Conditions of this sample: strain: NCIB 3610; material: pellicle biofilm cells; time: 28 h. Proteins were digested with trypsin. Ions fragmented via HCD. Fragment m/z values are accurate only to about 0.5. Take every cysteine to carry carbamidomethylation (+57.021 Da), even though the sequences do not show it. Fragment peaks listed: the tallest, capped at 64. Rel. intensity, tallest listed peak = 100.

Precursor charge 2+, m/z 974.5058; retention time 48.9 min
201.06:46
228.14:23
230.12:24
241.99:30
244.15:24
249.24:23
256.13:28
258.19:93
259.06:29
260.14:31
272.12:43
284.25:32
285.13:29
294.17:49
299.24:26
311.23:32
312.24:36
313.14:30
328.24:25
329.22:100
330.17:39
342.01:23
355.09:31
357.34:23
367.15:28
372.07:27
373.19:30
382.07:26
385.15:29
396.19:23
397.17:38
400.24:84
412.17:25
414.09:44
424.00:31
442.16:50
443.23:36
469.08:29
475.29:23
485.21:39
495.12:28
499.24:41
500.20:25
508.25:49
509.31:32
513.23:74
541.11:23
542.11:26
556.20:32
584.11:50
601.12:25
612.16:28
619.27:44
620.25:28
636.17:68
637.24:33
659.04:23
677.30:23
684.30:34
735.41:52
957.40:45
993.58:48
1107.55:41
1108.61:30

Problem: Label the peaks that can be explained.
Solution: a_3 230.12, b_3 258.19, y_2 294.17, b_4 329.22, b_5 442.16, a_6 485.21, y_4 508.25, b_6 513.23, b_7 612.16, y_6 735.41

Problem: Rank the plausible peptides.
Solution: GAEALAVTENGEAVQTIFK
Confidence: firm, 99%

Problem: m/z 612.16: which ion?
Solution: The peak at m/z 612.16 comes from b_7, that is, the first 7 residues (GAEALAV), charge 1+.

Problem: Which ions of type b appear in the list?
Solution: b3, b4, b5, b6 and b7.

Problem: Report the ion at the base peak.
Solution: Assignment for m/z 329.22: b_4, i.e. the first 4 residues (GAEA), charge 1+.

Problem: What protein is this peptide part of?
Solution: Monooxygenase (yhjG, A0AAQ3EQ11), residues 122 to 140.